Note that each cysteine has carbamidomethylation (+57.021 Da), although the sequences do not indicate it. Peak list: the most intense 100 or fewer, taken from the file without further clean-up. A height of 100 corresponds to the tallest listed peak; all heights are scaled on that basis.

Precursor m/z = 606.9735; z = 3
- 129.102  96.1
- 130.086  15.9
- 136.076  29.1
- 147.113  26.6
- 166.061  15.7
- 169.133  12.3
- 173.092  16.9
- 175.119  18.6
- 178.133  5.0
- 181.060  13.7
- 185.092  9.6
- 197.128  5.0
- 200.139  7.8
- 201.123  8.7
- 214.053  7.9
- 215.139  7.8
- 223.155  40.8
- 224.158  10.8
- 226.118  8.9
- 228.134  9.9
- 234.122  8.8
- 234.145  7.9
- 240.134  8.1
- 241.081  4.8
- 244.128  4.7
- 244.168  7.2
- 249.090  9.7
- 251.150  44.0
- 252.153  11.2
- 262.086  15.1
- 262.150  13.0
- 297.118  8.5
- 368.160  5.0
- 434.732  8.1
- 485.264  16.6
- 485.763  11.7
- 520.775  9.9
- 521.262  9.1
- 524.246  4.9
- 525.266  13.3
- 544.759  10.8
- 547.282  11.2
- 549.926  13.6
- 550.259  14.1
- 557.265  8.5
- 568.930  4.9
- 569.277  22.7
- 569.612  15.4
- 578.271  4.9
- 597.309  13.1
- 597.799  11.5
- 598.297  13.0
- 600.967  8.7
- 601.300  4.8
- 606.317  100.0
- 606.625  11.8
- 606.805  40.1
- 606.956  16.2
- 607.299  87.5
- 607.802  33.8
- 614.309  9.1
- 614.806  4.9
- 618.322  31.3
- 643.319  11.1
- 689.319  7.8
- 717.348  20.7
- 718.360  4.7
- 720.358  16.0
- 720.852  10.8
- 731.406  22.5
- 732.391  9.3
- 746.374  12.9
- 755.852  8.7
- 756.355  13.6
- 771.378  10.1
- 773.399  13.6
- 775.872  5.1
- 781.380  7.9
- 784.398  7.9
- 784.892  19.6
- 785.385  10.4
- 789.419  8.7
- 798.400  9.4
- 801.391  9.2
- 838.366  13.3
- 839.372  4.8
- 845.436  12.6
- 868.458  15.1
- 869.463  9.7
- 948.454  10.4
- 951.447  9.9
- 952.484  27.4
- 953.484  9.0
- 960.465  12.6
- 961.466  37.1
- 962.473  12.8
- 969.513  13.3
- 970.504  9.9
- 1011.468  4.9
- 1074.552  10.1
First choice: IHEDTAGNIHLAGVESR
Estimated confidence: 99%
Error: -1.8 ppm; Intensity explained: 25%; Backbone bonds with an ion: 10 of 16; Neutral mass: 1817.899 Da
Fragment assignments: [(175.12, "y1"), (223.16, "a2"), (224.16, "a2 isotope"), (228.13, "int AGV"), (251.15, "b2"), (252.15, "b2 isotope"), (262.15, "y2"), (434.73, "y8++"), (544.76, "b10++"), (547.28, "y5"), (569.28, "y16+++"), (569.61, "y16+++ isotope"), (600.97, "p-H2O+++"), (601.30, "p-H2O+++ isotope"), (618.32, "y6"), (720.36, "y14++"), (731.41, "y7"), (775.87, "y15-H2O++"), (784.89, "y15++"), (838.37, "b8"), (839.37, "b8 isotope"), (868.46, "y8"), (869.46, "y8 isotope"), (951.45, "b9")]

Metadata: The sample was prepared from Nasonia vitripennis. Protein digestion was performed with trypsin. The measurements were made on Q Exactive HF.